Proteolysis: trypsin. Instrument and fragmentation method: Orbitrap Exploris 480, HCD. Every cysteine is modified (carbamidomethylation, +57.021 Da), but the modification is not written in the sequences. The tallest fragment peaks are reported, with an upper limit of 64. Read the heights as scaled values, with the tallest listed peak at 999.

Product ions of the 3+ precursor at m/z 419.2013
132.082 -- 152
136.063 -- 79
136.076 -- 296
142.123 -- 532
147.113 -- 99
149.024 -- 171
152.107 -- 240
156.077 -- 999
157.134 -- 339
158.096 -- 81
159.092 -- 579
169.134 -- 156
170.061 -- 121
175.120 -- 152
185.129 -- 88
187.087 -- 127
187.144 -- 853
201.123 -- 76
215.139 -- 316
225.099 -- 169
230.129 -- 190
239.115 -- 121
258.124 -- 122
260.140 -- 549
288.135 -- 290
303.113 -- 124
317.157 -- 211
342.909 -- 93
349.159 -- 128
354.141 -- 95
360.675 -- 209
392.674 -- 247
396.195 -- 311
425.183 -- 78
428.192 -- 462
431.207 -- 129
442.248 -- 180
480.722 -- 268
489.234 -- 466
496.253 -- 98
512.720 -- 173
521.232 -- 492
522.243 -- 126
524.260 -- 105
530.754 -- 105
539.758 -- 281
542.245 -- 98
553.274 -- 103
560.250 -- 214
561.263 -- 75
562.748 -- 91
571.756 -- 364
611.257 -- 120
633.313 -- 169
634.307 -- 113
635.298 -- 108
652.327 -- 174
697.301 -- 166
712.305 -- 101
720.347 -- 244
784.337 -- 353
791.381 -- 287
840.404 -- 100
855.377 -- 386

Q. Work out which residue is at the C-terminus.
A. H = histidine.

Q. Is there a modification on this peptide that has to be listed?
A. Yes (oxidation on M9).

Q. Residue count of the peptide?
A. A total of 10 residues.

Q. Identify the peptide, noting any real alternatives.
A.
1) LTWASHEKM[+15.9949]H 99%

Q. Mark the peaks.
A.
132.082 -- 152 [unknown]
136.063 -- 79 [unknown]
136.076 -- 296 [unknown]
142.123 -- 532 [unknown]
147.113 -- 99 [unknown]
149.024 -- 171 [unknown]
152.107 -- 240 [unknown]
156.077 -- 999 [y1]
157.134 -- 339 [unknown]
158.096 -- 81 [unknown]
159.092 -- 579 [imm W]
169.134 -- 156 [unknown]
170.061 -- 121 [unknown]
175.120 -- 152 [unknown]
185.129 -- 88 [unknown]
187.087 -- 127 [unknown]
187.144 -- 853 [a2]
201.123 -- 76 [unknown]
215.139 -- 316 [b2]
225.099 -- 169 [SH internal]
230.129 -- 190 [WA-CO internal]
239.115 -- 121 [y2-CH4SO]
258.124 -- 122 [WA internal]
260.140 -- 549 [TW-CO internal]
288.135 -- 290 [TW internal]
303.113 -- 124 [y2]
317.157 -- 211 [y5-CH4SO^2]
342.909 -- 93 [unknown]
349.159 -- 128 [y5^2]
354.141 -- 95 [SHE internal]
360.675 -- 209 [y6-CH4SO^2]
392.674 -- 247 [y6^2]
396.195 -- 311 [y7-CH4SO^2]
425.183 -- 78 [unknown]
428.192 -- 462 [y7^2]
431.207 -- 129 [y3]
442.248 -- 180 [unknown]
480.722 -- 268 [unknown]
489.234 -- 466 [y8-CH4SO^2]
496.253 -- 98 [y4-CH4SO]
512.720 -- 173 [y8-NH3^2]
521.232 -- 492 [y8^2]
522.243 -- 126 [unknown]
524.260 -- 105 [unknown]
530.754 -- 105 [unknown]
539.758 -- 281 [y9-CH4SO^2]
542.245 -- 98 [y4-H2O]
553.274 -- 103 [unknown]
560.250 -- 214 [y4]
561.263 -- 75 [unknown]
562.748 -- 91 [y9-H2O^2]
571.756 -- 364 [y9^2]
611.257 -- 120 [unknown]
633.313 -- 169 [y5-CH4SO]
634.307 -- 113 [unknown]
635.298 -- 108 [unknown]
652.327 -- 174 [unknown]
697.301 -- 166 [unknown]
712.305 -- 101 [unknown]
720.347 -- 244 [y6-CH4SO]
784.337 -- 353 [y6]
791.381 -- 287 [y7-CH4SO]
840.404 -- 100 [unknown]
855.377 -- 386 [y7]

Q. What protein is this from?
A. Protein S100-A9 (S100A9, P06702), residues 86 to 95.

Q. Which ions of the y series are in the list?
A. y1, y2, y3, y4, y5, y6, y7, y8 and y9.

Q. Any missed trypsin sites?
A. 1 skipped, after K8.

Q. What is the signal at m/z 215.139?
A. What appears at m/z 215.139 is b2, namely the first 2 residues (LT), charge 1+.